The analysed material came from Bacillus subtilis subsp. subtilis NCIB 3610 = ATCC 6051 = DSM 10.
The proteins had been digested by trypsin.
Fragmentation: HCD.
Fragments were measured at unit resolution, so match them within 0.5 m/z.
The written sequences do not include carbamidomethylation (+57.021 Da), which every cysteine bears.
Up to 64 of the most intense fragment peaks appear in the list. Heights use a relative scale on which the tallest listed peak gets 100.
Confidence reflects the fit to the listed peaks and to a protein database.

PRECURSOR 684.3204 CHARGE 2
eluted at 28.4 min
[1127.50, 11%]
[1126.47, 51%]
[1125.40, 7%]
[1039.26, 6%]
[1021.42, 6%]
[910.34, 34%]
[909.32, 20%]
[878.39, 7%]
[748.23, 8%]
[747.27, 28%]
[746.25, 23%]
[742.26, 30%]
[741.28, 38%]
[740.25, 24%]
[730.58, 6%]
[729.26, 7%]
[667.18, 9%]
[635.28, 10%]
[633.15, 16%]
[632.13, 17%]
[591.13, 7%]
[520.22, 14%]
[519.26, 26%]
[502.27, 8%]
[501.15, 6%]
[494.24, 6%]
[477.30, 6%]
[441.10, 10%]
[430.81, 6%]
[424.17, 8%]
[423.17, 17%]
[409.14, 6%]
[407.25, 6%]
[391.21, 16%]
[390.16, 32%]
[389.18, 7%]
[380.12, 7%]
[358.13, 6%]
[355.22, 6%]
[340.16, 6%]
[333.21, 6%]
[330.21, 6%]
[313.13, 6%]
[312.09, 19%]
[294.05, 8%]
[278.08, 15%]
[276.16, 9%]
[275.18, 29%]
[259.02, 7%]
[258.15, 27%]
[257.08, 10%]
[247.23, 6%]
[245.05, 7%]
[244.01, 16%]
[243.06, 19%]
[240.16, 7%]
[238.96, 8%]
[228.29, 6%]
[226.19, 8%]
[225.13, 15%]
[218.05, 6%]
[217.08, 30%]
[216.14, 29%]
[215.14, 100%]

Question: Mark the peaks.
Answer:
y2	275.18
y3	390.16
y4	519.26
y5	632.13
y6	746.25
y7	909.32
y9	1125.40
b2	243.06
b3	330.21
y2-H2O	257.08
y2-NH3	258.15
y4-H2O	501.15
y6-NH3	729.26
y8-NH3	1021.42
b2-H2O	225.13
b3-H2O	312.09
b4-H2O	441.10
a2	215.14

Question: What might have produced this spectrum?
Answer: ELSEYNLEDQK (firm, 99%)